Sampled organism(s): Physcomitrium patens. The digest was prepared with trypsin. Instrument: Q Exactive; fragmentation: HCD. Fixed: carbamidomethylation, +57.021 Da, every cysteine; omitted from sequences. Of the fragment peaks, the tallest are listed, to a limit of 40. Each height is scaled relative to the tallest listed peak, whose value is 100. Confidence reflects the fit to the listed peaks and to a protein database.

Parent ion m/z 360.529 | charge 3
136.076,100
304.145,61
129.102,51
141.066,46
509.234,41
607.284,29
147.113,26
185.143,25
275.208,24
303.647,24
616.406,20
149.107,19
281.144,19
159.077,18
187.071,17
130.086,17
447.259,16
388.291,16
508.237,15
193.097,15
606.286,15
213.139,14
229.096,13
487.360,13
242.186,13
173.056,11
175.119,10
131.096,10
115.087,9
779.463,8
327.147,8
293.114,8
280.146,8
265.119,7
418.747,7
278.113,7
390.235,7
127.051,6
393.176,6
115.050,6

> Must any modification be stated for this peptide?
None to report.

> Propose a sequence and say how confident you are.
ADGGYEVIKK
Est. probability: 0.99

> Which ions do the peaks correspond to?
y1: 147.113
y2: 275.208
y3: 388.291
y4: 487.360
y5: 616.406
y6: 779.463
y6^2: 390.235
y7^2: 418.747
y8^2: 447.259
b2: 187.071
y1-H2O: 129.102
y1-NH3: 130.086
a2: 159.077
int. GGY: 278.113
imm. Y: 136.076

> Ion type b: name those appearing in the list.
b2.

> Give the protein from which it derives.
Glutamine synthetase (LOC112274118, A9TWD3), residues 259 to 268 (shared; other genes: 1).

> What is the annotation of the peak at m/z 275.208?
That peak, m/z 275.208, is y2: the last 2 residues (KK), charge 1+.

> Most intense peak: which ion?
The peak at m/z 136.076 is imm. Y: the immonium ion of tyrosine.